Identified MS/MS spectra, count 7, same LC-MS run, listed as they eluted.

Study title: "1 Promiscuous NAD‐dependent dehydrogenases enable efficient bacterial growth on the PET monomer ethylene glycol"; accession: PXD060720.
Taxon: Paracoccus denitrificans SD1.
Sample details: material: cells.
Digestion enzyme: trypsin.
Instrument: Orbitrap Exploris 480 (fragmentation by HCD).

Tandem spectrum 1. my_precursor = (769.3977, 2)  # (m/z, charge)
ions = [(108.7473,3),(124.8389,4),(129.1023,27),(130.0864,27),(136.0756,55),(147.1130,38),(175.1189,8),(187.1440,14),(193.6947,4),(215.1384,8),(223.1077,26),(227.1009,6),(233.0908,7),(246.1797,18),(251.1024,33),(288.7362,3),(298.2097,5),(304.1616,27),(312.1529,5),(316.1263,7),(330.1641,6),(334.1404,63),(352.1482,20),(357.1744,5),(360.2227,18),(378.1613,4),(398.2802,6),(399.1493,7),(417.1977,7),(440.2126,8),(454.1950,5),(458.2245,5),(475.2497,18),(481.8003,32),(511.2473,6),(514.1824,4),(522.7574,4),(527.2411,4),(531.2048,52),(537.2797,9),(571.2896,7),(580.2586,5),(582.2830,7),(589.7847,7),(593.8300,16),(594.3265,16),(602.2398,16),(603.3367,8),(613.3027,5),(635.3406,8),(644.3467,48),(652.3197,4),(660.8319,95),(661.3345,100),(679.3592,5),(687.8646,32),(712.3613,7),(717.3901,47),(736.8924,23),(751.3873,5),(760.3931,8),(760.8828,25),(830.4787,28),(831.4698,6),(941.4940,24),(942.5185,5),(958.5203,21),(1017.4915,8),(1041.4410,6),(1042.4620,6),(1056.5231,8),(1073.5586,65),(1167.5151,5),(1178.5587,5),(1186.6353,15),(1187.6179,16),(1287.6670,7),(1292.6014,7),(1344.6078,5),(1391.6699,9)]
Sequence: YSTLDQINKDNVK
Posterior probability: 0.99
Not ruled out: none
Ions assigned:
1073.5586 y9
334.1404 b3-H2O
136.0756 Y immonium
644.3467 y11²⁺
717.3901 y6
147.1130 y1
251.1024 b2
687.8646 y12²⁺
830.4787 y7
130.0864 y1-NH3
129.1023 y1-H2O
223.1077 a2
760.8828 prec-NH3²⁺
941.4940 y8-NH3
958.5203 y8
352.1482 b3
360.2227 y3
246.1797 y2
475.2497 y4
594.3265 y10²⁺ isotope
593.8300 y10²⁺
1186.6353 y10
187.1440 internal TL-CO
1391.6699 b12
537.2797 y9²⁺
1056.5231 y9-NH3
635.3406 y11-H2O²⁺
603.3367 y5
760.3931 prec-H2O²⁺
215.1384 internal TL
233.0908 b2-H2O
589.7847 b10²⁺
1292.6014 b11
1287.6670 y11
417.1977 internal STLD
330.1641 internal TLD
580.2586 b5
357.1744 internal LDQ
312.1529 internal TLD-H2O
458.2245 y4-NH3
1178.5587 b10
679.3592 y12-NH3²⁺

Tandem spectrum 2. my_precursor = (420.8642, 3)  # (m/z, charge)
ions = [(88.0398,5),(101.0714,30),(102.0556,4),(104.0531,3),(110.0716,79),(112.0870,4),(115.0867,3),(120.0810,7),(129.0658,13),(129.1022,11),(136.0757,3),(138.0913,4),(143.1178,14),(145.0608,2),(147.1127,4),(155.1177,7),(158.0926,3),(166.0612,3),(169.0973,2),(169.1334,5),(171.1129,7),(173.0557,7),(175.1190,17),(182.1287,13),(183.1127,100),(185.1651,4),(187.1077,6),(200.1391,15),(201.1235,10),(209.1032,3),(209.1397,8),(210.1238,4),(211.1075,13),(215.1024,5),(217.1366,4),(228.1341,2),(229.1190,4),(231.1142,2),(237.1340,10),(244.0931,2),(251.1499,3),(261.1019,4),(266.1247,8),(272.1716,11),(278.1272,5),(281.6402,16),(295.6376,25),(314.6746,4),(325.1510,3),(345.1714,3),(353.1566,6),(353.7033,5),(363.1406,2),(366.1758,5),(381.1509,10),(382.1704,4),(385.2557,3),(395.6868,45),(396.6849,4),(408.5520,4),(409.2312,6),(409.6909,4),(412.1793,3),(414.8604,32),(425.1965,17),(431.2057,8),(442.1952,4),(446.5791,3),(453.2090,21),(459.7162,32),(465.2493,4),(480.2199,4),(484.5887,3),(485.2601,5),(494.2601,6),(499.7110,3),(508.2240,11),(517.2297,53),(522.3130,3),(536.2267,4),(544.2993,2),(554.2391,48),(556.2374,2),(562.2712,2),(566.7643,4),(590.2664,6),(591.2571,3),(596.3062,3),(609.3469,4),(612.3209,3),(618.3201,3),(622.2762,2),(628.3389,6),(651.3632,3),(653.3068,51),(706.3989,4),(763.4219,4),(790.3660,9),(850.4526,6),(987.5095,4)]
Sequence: QVDGAHVEFCR
Posterior probability: 0.90
Not ruled out: none
Ions assigned:
110.0716 H immonium
517.2297 y9²⁺
653.3068 y5
554.2391 y4
395.6868 y6²⁺
459.7162 y8²⁺
414.8604 prec-H2O³⁺
101.0714 a1
295.6376 b6-H2O²⁺
453.2090 b5-H2O
425.1965 y3
175.1190 y1
200.1391 a2
211.1075 b2-NH3
508.2240 y9-H2O²⁺
201.1235 internal VE-CO
237.1340 internal HV
381.1509 internal DGAH
790.3660 y6
266.1247 internal GAH
431.2057 y7²⁺
209.1397 internal HV-CO
173.0557 internal DG
120.0810 F immonium
187.1077 internal VD-CO
590.2664 b6-H2O
366.1758 internal HVE
88.0398 D immonium
215.1024 internal VD
278.1272 y2
229.1190 internal VE
210.1238 b2-H2O
409.6909 b8-H2O²⁺
566.7643 y10²⁺
102.0556 E immonium
382.1704 b4-H2O
112.0870 R-NH3 immonium
261.1019 y2-NH3
536.2267 y4-H2O
591.2571 b6-NH3
158.0926 y1-NH3
345.1714 b7-H2O²⁺
209.1032 internal AH
325.1510 b3-H2O
228.1341 b2
244.0931 internal DGA
145.0608 internal DG-CO
Another precursor seems to contribute: GAVDLHVHSGPSLHPR/4 at m/z 420.48, with b2 129.0658, y2 272.1716, y3 409.2312, y4 522.3130, y5 609.3469, y6 706.3989, y7 763.4219, y8 850.4526, y9 987.5095

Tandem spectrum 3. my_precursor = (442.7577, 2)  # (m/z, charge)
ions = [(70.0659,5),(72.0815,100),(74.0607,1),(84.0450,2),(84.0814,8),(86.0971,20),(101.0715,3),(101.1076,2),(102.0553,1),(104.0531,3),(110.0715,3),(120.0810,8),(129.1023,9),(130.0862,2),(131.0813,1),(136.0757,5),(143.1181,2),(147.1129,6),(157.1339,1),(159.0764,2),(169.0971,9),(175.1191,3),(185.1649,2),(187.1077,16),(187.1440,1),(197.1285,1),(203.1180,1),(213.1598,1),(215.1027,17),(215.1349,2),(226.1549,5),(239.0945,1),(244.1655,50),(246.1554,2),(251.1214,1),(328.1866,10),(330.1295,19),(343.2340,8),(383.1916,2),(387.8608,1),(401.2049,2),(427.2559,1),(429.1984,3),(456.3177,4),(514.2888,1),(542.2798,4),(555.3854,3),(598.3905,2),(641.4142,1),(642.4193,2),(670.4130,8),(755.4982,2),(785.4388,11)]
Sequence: VDDVIVPK
Posterior probability: 0.99
Not ruled out: none
Ions assigned:
72.0815 V immonium
244.1655 y2
86.0971 L/I immonium
330.1295 b3
215.1027 b2
187.1077 a2
785.4388 y7
328.1866 internal DVI
129.1023 y1-H2O
670.4130 y6
84.0814 K-NH3 immonium
343.2340 y3
147.1129 y1
70.0659 P immonium
226.1549 y2-H2O
456.3177 y4
542.2798 b5
555.3854 y5
429.1984 b4
401.2049 a4
130.0862 y1-NH3
101.1076 K immonium
185.1649 internal VI-CO
213.1598 internal VI
197.1285 internal VP
514.2888 a5
427.2559 internal DVIV

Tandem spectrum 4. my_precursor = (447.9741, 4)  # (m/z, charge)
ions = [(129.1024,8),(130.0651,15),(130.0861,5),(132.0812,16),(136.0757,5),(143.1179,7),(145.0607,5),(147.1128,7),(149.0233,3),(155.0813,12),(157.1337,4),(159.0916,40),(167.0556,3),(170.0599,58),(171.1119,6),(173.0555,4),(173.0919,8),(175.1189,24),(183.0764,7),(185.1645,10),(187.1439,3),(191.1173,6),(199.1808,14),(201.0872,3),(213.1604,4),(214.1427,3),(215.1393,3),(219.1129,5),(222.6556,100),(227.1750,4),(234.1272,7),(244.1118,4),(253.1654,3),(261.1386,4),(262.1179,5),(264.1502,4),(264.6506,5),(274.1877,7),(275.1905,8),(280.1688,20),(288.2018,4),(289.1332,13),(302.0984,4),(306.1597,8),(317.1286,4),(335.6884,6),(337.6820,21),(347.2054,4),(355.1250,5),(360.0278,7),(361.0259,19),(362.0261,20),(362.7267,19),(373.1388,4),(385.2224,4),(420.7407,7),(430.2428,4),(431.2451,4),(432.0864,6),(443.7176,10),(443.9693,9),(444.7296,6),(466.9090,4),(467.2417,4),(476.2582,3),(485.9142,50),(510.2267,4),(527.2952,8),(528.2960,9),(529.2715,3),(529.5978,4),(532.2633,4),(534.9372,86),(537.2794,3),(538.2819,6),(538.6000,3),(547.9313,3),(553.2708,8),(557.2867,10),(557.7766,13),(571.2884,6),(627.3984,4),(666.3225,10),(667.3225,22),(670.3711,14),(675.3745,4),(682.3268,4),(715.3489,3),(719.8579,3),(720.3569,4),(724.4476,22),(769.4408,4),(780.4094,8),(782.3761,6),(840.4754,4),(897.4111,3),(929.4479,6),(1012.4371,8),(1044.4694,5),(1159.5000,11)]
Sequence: WFGQRPEVDDDLRR
Posterior probability: 0.99
Not ruled out: none
Ions assigned:
222.6556 y3²⁺
534.9372 y13³⁺
485.9142 y12³⁺
159.0916 W immonium
175.1189 y1
337.6820 y5²⁺
280.1688 y4²⁺
557.7766 y9²⁺
443.7176 prec-NH3⁴⁺
443.9693 prec-NH3⁴⁺ isotope
306.1597 a2
444.7296 y7²⁺
467.2417 y11³⁺ isotope
720.3569 y12-NH3²⁺ isotope
466.9090 y11³⁺
214.1427 y3-NH3²⁺
719.8579 y12-NH3²⁺

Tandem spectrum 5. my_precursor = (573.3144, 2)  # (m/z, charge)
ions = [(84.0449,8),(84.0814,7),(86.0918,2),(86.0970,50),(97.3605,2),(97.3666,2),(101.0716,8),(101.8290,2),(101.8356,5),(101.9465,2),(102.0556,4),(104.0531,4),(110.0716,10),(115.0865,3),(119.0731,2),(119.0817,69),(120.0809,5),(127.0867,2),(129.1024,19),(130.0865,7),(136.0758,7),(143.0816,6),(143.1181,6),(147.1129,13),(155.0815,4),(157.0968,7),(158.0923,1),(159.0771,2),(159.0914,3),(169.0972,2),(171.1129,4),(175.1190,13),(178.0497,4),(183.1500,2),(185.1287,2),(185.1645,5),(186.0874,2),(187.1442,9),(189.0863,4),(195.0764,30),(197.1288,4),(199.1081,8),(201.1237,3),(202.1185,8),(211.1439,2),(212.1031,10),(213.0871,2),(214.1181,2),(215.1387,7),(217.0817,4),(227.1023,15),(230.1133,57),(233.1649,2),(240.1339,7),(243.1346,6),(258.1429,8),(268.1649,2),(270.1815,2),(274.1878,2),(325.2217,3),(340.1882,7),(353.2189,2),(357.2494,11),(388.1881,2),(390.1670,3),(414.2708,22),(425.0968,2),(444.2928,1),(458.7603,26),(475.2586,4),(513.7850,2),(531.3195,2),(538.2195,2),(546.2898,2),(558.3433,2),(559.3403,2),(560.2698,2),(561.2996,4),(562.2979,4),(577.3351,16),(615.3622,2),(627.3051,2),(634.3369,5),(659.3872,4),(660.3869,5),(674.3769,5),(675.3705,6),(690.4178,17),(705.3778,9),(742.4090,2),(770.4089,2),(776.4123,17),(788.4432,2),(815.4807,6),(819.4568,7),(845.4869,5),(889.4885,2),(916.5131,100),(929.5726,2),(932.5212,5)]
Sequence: TQPELYGPLK
Posterior probability: 0.99
Not ruled out: none
Ions assigned:
916.5131 y8
230.1133 b2
86.0970 L/I immonium
458.7603 y8²⁺
414.2708 y4
129.1024 y1-H2O
690.4178 y6
577.3351 y5
227.1023 internal PE
147.1129 y1
357.2494 y3
212.1031 b2-H2O
202.1185 a2
84.0449 E-H2O immonium
199.1081 internal PE-CO
101.0716 Q immonium
819.4568 y7
215.1387 internal EL-CO
136.0758 Y immonium
130.0865 y1-NH3
84.0814 K-NH3 immonium
340.1882 internal PEL
243.1346 internal EL
155.0815 internal GP
102.0556 E immonium
127.0867 internal GP-CO
213.0871 b2-NH3
183.1500 internal PL-CO
513.7850 y9-H2O²⁺
211.1439 internal PL
560.2698 internal PELYG
268.1649 internal GPL

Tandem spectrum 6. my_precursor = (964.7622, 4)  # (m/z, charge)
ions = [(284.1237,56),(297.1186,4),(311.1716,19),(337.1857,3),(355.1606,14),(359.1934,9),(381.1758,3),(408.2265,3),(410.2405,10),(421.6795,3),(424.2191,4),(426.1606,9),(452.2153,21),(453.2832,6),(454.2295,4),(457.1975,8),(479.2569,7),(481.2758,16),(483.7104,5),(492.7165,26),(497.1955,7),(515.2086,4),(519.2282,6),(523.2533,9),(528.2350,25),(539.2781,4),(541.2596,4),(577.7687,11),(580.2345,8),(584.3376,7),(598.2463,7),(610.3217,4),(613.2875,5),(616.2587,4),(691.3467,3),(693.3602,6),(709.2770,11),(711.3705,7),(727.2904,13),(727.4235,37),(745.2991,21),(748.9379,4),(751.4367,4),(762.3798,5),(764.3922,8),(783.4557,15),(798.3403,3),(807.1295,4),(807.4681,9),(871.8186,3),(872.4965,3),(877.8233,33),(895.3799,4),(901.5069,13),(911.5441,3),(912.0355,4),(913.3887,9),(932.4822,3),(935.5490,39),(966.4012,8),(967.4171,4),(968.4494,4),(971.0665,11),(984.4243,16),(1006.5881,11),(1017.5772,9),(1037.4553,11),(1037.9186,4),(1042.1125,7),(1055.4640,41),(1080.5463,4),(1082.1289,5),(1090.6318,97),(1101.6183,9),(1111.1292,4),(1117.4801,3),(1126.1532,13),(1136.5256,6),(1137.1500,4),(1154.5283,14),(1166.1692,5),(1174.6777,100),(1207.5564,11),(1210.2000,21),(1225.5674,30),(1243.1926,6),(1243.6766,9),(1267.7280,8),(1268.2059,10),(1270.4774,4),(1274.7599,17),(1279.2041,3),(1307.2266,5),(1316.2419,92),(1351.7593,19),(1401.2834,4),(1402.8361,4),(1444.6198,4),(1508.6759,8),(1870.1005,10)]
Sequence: EQGEATEPAAAVAPDAPAPAAAPVEAAKPQRPVLPKPDK
Posterior probability: 0.99
Not ruled out: none
Ions assigned:
1174.6777 y23²⁺
1090.6318 y21²⁺
1316.2419 y26²⁺
284.1237 internal APD
1055.4640 b11
935.5490 y17²⁺
727.4235 y21³⁺
877.8233 y26³⁺
1225.5674 b13
1210.2000 y24²⁺
745.2991 b7
452.2153 internal PDAPA
1351.7593 y27²⁺
311.1716 internal PAAA
1274.7599 y11
481.2758 internal PAAAVA
984.4243 b10
783.4557 y23³⁺
1154.5283 b12
355.1606 internal APDA
1126.1532 y22²⁺
727.2904 b7-H2O
901.5069 y27³⁺
1207.5564 b13-H2O
1006.5881 y19²⁺
1037.4553 b11-H2O
971.0665 y18²⁺
410.2405 internal PAAAV
1870.1005 y17
913.3887 b9
359.1934 y3
807.4681 y24³⁺ isotope
426.1606 b4-H2O
1508.6759 b16
1267.7280 y25²⁺
966.4012 b10-H2O
584.3376 y5
1042.1125 y20²⁺
497.1955 b5-H2O
598.2463 b6-H2O
1136.5256 b12-H2O
1307.2266 y26-H2O²⁺
1082.1289 y21-NH3²⁺
1166.1692 y23-NH3²⁺
807.1295 y24³⁺
297.1186 b3-H2O
1037.9186 y32³⁺
616.2587 b6
1402.8361 y12
1401.2834 y28²⁺
967.4171 b10-NH3
515.2086 b5
895.3799 b9-H2O
381.1758 internal PDAP
408.2265 internal PAPAA
337.1857 internal APAP

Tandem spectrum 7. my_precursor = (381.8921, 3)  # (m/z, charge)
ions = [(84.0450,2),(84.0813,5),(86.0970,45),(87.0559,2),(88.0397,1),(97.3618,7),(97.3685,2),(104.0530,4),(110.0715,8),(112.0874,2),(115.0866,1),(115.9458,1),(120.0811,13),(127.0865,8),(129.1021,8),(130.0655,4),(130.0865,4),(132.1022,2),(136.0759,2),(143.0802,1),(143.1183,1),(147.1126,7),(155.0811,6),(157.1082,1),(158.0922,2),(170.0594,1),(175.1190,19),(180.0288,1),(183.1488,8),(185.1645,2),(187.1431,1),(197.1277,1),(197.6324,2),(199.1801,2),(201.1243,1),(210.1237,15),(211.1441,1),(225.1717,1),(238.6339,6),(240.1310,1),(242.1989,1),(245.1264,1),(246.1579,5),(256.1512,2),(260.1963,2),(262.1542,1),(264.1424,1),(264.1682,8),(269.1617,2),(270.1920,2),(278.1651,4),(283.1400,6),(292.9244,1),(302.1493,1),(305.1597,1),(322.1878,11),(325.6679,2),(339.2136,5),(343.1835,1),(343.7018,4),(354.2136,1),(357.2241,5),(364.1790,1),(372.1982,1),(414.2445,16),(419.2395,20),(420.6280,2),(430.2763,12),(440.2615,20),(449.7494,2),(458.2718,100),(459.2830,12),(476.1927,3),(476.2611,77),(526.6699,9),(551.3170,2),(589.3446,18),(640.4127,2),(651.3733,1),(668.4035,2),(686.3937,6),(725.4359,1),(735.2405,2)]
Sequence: RISTPLGPFR
Posterior probability: 0.99
Not ruled out: none
Ions assigned:
458.2718 b4
476.2611 y4
86.0970 L/I immonium
440.2615 b4-H2O
419.2395 y3
175.1190 y1
589.3446 y5
210.1237 y3²⁺
120.0811 F immonium
430.2763 a4
322.1878 y2
183.1488 internal PL-CO
127.0865 b2-NH3²⁺
686.3937 y6
155.0811 internal GP
238.6339 y4²⁺
357.2241 b3
339.2136 b3-H2O
278.1651 b5²⁺
343.7018 y6²⁺
112.0874 R-NH3 immonium
640.4127 a6
269.1617 b5-H2O²⁺
270.1920 b2
158.0922 y1-NH3
668.4035 b6
302.1493 internal GPF
725.4359 b7
305.1597 y2-NH3
245.1264 internal PF
354.2136 b7-H2O²⁺
211.1441 internal PL
201.1243 internal IS
157.1082 y1-H2O
242.1989 a2